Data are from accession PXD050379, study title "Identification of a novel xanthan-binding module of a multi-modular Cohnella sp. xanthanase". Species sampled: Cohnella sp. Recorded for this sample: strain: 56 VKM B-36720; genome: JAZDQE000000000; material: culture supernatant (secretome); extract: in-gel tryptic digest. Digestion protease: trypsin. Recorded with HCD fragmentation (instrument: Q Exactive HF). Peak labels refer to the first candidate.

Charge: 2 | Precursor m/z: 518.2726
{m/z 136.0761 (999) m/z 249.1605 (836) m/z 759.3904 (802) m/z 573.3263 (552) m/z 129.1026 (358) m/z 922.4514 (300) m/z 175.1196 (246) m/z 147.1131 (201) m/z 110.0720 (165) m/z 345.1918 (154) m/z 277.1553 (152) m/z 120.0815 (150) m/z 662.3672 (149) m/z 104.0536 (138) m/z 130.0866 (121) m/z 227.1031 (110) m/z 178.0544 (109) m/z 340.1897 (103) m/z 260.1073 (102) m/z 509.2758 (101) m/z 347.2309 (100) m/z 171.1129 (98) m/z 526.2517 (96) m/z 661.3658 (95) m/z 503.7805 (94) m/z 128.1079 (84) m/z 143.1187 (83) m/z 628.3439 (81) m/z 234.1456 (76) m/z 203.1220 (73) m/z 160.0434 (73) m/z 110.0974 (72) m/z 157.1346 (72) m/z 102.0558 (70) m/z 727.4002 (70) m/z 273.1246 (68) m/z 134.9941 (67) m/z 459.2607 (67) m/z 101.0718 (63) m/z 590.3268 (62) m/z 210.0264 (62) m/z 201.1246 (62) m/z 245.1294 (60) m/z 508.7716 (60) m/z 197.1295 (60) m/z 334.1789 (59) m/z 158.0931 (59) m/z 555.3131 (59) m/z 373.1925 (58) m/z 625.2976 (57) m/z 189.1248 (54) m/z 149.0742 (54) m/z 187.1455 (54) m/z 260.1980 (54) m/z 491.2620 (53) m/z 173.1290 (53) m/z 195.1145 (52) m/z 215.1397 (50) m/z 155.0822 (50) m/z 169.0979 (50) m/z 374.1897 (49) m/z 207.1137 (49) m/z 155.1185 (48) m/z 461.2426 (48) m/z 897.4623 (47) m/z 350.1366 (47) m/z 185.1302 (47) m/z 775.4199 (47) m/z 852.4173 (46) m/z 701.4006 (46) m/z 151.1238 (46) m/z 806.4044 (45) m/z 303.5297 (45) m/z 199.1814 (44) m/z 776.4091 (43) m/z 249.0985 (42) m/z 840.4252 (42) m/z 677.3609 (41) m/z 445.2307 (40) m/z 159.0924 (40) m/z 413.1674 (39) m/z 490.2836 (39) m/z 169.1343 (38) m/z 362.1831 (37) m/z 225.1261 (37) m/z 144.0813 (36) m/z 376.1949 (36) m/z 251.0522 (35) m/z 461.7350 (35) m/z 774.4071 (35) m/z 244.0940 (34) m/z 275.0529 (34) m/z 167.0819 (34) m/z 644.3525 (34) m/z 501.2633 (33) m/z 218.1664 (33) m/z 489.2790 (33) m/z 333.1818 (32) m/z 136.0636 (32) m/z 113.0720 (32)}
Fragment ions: 147.11: y1, 234.15: y2, 347.23: y3, 573.33: y5, 759.39: y7, 922.45: y8, 461.74: y8^2+, 277.16: b2, 334.18: b3, 129.10: y1-18, 130.09: y1-17, 555.31: y5-18, 249.16: a2, 173.13: int LS-28, 201.12: int LS, 227.10: int EP, 340.19: int PEL, 350.14: int YGE, 413.17: int GEPE, 102.06: imm E, 136.08: imm Y
Top hit: LYGEPELSK
Reliability: 0.99
Alternatives: none in contention
Modifications: none
Molecular formula: C47H74N10O16
Monoisotopic mass: 1034.5284 Da
Mass error: +2.1 ppm
Explained intensity: 51%
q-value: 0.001
Observed mass: 1034.531 Da
Order not shown by the fragments: P5-E6